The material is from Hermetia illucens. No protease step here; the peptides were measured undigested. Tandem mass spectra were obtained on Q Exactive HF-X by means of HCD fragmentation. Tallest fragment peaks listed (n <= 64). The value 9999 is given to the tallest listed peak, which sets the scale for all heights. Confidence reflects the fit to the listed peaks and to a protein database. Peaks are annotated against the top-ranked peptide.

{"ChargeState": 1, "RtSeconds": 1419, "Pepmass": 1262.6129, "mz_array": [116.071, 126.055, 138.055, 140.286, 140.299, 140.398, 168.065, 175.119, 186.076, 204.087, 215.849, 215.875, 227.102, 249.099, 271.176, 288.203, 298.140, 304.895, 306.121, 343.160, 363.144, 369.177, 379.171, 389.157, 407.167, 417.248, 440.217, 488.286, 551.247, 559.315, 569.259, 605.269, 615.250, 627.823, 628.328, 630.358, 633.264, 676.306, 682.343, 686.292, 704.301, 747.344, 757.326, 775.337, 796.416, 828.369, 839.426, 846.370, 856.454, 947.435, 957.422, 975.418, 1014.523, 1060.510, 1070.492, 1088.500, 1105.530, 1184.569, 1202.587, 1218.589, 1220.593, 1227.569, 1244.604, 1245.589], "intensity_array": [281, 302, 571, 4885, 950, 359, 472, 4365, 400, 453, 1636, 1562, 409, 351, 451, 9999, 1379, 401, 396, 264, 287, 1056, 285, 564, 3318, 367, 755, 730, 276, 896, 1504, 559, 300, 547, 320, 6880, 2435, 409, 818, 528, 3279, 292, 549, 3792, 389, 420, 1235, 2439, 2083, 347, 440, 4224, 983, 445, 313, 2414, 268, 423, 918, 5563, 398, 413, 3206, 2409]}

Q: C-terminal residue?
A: That is arginine (R).

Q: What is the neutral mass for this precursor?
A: First m/z − 1.00728, then × 1: 1261.606 Da.

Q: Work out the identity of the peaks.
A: 175.119 -> y1; 288.203 -> y2; 417.248 -> y3; 488.286 -> y4; 559.315 -> y5; 630.358 -> y6; 856.454 -> y8; 1014.523 -> y10; 249.099 -> b2; 306.121 -> b3; 407.167 -> b4; 633.264 -> b6; 704.301 -> b7; 775.337 -> b8; 846.370 -> b9; 975.418 -> b10; 1088.500 -> b11; 839.426 -> y8-NH3; 615.250 -> b6-H2O; 686.292 -> b7-H2O; 757.326 -> b8-H2O; 828.369 -> b9-H2O; 1070.492 -> b11-H2O; 379.171 -> a4; 605.269 -> a6; 676.306 -> a7; 747.344 -> a8; 1060.510 -> a11; 1244.604 -> precursor-H2O; 1245.589 -> precursor-NH3; 227.102 -> PE internal; 298.140 -> PEA internal; 343.160 -> EAAA internal; 369.177 -> PEAA internal; 440.217 -> PEAAA internal; 569.259 -> PEAAAE internal

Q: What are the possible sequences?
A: (-17.03)-QHGTPEAAAEIR
Probability correct: 99%